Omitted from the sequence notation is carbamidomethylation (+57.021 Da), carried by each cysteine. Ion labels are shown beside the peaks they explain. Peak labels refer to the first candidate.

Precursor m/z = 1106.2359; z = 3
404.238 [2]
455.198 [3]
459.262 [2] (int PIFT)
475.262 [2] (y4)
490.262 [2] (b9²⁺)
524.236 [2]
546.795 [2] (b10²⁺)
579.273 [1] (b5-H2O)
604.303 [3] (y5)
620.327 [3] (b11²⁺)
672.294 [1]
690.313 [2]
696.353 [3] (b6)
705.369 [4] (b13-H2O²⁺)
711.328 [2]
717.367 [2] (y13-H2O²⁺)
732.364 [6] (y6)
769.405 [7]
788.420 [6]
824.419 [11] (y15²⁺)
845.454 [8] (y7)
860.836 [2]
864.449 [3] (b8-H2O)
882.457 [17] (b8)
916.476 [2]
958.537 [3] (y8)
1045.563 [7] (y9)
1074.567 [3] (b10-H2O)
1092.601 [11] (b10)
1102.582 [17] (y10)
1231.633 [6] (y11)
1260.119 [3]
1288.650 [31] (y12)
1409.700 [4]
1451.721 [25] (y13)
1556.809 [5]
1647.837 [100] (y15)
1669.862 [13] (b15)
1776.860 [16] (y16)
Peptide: (+42.01)-AKPEEVSVPIFTSLEPVYGEGSLLQEATQR - 98%
Modified residues: acetylation on the N-terminus; Monoisotopic mass: 3315.6875 Da; Error: -0.5 ppm; Intensity explained: 88%; Cleavages seen: 17 of 29; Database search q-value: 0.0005; From protein: Galactokinase (GAL1, Q9SEE5); Taxon: Arabidopsis thaliana; Residues whose order the peaks leave open: A1-V6, S7-V8, T12-L14, P16-V17, A27-R30

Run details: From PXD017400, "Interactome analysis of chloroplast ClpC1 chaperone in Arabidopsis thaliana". The sample derives from Arabidopsis thaliana. Strep-Tactin XT affinity purification, SDS-PAGE, 6 gel slices per lane, in-gel trypsin digestion, nanoLC C18 100 min gradient, Q Exactive data-dependent MS/MS. Recorded for this sample: material: rosette leaf, StrepTactin affinity eluate. Peptides were produced with trypsin as the protease. For these measurements the instrument was Q Exactive.